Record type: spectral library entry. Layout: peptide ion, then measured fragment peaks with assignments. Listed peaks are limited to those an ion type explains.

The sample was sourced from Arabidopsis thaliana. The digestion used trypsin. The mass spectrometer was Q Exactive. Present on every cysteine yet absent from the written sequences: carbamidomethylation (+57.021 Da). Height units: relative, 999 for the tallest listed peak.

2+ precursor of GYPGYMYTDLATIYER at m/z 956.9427
136.0754 374 immonium Y
155.0812 499 internal-PG
175.1187 176 y1+
193.0969 189 a2+
221.0917 58 b2+
267.1156 84 internal-YM-CO
290.1491 190 a3+
295.1101 63 internal-YM
304.1609 56 y2+
318.1441 872 b3+
352.1311 48 internal-GYM
375.1657 57 b4+
449.1844 220 internal-PGYM
467.2243 205 y3+
510.2343 136 a5+
538.2288 65 b5+
580.3080 103 y4+
612.2481 124 internal-PGYMY
681.3553 208 y5+
752.3936 339 y6+
837.8948 76 y14-H2O++
846.8993 332 y14++
865.4759 435 y7+
980.5021 365 y8+
1081.5502 785 y9+
1226.6052 52 y10-H2O+
1244.6141 999 y10+
1375.6552 625 y11+
1538.7185 162 y12+
1595.7404 267 y13+
1692.7941 127 y14+
Confidence: secure